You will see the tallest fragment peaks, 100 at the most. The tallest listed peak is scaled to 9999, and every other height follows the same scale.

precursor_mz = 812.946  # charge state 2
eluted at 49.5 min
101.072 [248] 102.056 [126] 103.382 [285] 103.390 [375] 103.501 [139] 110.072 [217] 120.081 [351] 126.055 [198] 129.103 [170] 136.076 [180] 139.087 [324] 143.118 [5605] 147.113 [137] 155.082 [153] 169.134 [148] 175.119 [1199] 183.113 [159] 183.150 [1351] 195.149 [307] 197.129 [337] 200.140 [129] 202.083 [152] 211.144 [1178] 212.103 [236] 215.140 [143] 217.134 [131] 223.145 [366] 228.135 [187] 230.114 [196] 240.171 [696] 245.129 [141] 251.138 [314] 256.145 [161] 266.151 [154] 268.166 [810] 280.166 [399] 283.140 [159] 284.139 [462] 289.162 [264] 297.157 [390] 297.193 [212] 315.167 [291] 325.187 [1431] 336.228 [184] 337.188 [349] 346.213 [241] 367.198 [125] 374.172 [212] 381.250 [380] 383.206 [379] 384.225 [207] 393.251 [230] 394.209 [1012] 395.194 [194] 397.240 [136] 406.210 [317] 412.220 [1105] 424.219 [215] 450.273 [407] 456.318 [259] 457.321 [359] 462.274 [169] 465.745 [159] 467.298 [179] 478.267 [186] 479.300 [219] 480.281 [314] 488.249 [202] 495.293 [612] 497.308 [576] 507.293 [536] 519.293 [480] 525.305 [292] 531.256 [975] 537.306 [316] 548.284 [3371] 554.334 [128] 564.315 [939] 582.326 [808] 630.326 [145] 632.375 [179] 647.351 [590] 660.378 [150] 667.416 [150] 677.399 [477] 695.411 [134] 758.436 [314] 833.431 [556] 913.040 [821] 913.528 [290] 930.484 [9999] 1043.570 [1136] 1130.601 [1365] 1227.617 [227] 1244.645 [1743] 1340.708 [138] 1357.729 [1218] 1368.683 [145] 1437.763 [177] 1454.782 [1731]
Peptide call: (+57.02)-LPLNSLPWVPFER, probability 80%
Observed mass: 1623.877 Da
Matched peaks: 930.484 (y7), 143.118 (a1), 548.284 (y4), 1244.645 (y10), 1454.782 (y12), 325.187 (int. PLN), 1130.601 (y9), 183.150 (int. PL-CO), 1357.729 (y11), 175.119 (y1), 211.144 (int. PL), 1043.570 (y8), 412.220 (int. PLNS), 531.256 (y4-NH3), 564.315 (b5-H2O), 268.166 (b2), 582.326 (b5), 240.171 (a2), 495.293 (b4), 647.351 (y5), 833.431 (y6), 677.399 (b6-H2O), 284.139 (int. PW), 297.157 (int. LNS-H2O), 381.250 (b3), 383.206 (int. PWV), 120.081 (imm(F)), 197.129 (int. VP), 525.305 (int. PLNSL), 315.167 (int. LNS), 1227.617 (y10-NH3), 374.172 (int. PFE), 228.135 (int. LN), 478.267 (b4-NH3), 467.298 (a4), 1437.763 (y12-NH3), 256.145 (int. PW-CO), 465.745 (y7 2+), 202.083 (int. NS), 667.416 (a6), 169.134 (int. VP-CO), 630.326 (y5-NH3), 245.129 (int. PF), 1340.708 (y11-NH3), 695.411 (b6), 217.134 (int. PF-CO), 200.140 (int. LN-CO), 554.334 (a5), 102.056 (imm(E))

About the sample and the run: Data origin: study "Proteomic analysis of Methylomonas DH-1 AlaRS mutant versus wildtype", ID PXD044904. Sample: Methylomonas sp. Cell lysate proteins (100 µg) in TEAB reduced with DTT, alkylated with IAA, trypsin-digested, desalted on Oasis HLB; nanoLC on PepMap C18 50 cm, 130 min gradient; Q Exactive Plus positive mode, data-dependent top 12. Peptides were generated by digestion with trypsin. Peptides were fragmented with HCD and the spectra were recorded on Q Exactive Plus.